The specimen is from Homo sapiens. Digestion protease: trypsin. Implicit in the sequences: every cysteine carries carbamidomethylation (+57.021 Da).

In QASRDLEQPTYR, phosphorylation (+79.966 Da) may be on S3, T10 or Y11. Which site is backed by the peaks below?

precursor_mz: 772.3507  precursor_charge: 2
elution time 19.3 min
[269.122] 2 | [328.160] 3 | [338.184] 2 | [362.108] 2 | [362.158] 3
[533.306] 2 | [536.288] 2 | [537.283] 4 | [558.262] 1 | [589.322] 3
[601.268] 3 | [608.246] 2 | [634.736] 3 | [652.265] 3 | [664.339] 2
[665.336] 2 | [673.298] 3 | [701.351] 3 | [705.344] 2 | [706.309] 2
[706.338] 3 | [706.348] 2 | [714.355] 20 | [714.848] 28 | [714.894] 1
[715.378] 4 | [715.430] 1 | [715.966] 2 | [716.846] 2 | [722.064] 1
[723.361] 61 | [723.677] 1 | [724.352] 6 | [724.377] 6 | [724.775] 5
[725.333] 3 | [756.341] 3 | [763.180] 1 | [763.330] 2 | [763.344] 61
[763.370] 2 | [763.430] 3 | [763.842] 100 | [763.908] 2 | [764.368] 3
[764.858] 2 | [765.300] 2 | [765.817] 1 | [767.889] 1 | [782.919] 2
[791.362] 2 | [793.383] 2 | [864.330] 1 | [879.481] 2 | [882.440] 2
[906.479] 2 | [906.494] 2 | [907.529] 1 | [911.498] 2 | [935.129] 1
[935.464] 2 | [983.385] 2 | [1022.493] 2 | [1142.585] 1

The fragment evidence, y4 at 536.288, y5 at 664.339 and y7 at 906.479, agrees with S3 but not with T10. Fits S3, not Y11: y2 at 338.184, y5 at 664.339 and y7 at 906.479. The modification is assigned to S3: QAS(ph)RDLEQPTYR.

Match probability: 99%
Labelled peaks:
| m/z | ion |
|---|---|
| 269.122 | b3-H3PO4 |
| 338.184 | y2 |
| 536.288 | y4 |
| 664.339 | y5 |
| 723.361 | parent-H3PO4²⁺ |
| 763.344 | parent-H2O²⁺ |
| 763.842 | parent-NH3²⁺ |
| 793.383 | y6 |
| 906.479 | y7 |